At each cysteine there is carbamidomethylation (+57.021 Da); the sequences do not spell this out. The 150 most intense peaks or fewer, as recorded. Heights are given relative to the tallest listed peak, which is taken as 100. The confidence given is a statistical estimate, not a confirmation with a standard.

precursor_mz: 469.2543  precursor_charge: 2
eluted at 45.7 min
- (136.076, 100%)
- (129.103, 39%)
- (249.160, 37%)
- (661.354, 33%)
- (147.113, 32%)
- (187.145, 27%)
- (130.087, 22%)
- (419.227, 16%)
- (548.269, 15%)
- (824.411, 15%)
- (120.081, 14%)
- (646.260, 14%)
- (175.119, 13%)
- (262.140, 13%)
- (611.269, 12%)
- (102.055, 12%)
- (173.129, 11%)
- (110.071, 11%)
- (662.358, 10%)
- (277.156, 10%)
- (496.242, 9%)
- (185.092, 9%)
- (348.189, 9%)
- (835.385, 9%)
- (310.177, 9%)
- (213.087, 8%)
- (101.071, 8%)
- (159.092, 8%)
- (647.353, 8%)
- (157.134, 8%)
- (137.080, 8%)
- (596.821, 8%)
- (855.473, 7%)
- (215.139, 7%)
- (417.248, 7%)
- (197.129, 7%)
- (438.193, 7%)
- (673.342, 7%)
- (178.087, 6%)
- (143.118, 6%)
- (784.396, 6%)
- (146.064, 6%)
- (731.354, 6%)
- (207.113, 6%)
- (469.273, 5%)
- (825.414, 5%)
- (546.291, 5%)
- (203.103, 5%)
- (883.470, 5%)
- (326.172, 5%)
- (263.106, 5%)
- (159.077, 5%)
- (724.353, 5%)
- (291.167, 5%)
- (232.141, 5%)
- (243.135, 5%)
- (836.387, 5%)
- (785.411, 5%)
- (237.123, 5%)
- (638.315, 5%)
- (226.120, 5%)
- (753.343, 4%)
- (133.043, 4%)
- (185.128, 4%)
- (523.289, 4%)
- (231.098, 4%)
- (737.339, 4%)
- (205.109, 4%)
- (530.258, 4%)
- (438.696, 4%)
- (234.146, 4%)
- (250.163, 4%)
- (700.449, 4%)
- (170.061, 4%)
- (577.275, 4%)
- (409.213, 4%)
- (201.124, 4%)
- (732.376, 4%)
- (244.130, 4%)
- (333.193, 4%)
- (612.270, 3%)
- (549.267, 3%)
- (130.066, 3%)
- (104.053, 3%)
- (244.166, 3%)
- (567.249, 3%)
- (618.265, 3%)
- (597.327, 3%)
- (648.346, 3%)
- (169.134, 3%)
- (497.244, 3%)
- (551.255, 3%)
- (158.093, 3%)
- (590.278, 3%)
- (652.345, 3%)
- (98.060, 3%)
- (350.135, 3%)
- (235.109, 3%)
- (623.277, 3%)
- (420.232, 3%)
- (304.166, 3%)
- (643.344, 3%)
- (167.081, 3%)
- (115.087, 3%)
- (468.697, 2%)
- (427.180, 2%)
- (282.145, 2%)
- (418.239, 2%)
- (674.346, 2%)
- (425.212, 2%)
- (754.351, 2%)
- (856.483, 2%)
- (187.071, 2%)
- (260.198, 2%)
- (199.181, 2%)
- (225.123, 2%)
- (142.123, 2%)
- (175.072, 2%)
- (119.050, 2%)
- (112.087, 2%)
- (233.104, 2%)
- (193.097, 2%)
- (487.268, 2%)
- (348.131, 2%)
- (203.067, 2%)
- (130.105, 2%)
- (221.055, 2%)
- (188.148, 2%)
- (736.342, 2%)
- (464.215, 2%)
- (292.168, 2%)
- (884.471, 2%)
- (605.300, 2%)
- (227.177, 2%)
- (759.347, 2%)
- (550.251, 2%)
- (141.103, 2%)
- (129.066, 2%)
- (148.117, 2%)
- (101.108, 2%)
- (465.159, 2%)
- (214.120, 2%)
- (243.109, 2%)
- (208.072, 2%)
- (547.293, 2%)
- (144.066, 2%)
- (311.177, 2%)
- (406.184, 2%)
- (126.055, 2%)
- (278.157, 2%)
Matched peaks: 147.113 [y1 +K], 234.146 [y2 +S], 291.167 [y3 +G], 348.189 [y4 +G], 419.227 [y5 +A], 548.269 [y6 +E], 661.354 [y7 +L], 824.411 [y8 +Y], 277.156 [b2 +LY], 129.103 [y1-H2O], 130.087 [y1-NH3], 530.258 [y6-H2O], 643.344 [y7-H2O], 249.160 [a2], 101.108 [K immonium], 102.055 [E immonium], 136.076 [Y immonium], 130.105 [y1-H2O M+1], 137.080 [Y immonium M+1], 148.117 [y1 M+1], 250.163 [a2 M+1], 278.157 [b2 M+1], 292.168 [y3 M+1], 420.232 [y5 M+1], 549.267 [y6 M+1], 662.358 [y7 M+1], 825.414 [y8 M+1]
Rank 1: LYLEAGGSK (near certain, 99%)
PTMs: none; Theoretical neutral mass: 936.4916 Da; Matched intensity: 41%; From protein: Phosphotriesterase-related protein (100526775, E5LAN2); Protein positions: 215-223; Organism: Bombyx mori; Neutral mass: 936.494 Da

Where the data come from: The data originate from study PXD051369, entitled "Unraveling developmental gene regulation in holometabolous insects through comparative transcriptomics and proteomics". Biological source: Bombyx mori. Recorded for this sample: material: whole animal; time: pupa, day 3 post-pupation; stage: pupa. Digestion of the proteins employed trypsin. Mass spectrometer: Orbitrap Exploris 480. Fragmentation method: HCD.